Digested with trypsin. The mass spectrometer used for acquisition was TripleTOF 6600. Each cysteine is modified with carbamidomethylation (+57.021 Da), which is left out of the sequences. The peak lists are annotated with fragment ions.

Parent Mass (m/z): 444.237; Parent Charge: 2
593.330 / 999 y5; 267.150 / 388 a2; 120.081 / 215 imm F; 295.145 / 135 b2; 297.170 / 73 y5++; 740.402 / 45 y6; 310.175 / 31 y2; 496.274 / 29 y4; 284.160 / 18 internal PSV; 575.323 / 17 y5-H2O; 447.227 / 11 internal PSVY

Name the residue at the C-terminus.
Lysine [K].

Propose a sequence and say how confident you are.
FFPSVYK (prob. 99%)

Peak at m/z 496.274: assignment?
The ion y4 gives the peak at m/z 496.274; it corresponds to the last 4 residues (SVYK), charge 1+.